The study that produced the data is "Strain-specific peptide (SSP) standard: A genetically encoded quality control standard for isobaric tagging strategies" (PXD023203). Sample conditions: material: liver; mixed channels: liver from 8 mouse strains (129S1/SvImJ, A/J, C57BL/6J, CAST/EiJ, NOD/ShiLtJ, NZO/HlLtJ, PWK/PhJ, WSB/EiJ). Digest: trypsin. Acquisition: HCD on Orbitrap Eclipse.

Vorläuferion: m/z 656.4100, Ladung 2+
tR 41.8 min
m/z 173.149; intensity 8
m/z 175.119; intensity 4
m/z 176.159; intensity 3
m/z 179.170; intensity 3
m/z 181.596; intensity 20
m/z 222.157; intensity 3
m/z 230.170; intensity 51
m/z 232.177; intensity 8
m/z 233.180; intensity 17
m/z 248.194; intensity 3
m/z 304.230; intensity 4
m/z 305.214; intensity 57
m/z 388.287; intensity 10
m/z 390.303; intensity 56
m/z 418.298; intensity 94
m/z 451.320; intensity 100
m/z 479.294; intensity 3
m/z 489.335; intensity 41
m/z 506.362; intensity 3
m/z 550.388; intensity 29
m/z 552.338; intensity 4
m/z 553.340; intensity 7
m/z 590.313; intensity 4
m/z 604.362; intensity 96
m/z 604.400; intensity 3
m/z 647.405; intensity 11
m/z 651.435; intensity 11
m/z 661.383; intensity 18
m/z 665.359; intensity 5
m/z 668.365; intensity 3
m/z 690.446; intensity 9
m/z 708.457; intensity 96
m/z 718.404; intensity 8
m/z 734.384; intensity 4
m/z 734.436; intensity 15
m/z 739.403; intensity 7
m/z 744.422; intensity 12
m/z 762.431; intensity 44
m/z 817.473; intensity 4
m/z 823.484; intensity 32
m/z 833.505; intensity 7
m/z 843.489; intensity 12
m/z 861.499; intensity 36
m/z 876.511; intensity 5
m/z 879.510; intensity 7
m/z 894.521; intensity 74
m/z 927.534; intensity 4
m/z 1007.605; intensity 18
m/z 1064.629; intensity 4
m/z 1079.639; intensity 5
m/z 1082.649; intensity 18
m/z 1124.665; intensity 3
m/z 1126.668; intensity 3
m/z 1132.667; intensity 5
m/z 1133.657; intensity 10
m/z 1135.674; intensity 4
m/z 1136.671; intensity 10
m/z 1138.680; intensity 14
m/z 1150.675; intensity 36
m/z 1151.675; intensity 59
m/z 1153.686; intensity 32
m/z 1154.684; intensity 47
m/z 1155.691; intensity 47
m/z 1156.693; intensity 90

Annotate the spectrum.
305.214 intact tag, 390.303 a1, 418.298 b1, 451.320 y1, 489.335 b2, 550.388 y2, 604.362 b3, 647.405 p-H2O++, 651.435 y3, 661.383 b4, 690.446 y4-H2O, 708.457 y4, 734.436 a5, 744.422 b5-H2O, 762.431 b5, 823.484 y5, 833.505 a6, 843.489 b6-H2O, 861.499 b6, 876.511 y6-H2O, 894.521 y6

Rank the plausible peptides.
[TMTpro]-IADGTVK[TMTpro] [secure]

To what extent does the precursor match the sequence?
From the calculated m/z, 656.4100, an error of 0.0 ppm follows.

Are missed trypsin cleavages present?
Zero.

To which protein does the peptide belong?
Estradiol 17 beta-dehydrogenase 5 (Akr1c6, P70694), residues 69 to 75.

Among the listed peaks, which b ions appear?
b1, b2, b3, b4, b5 and b6.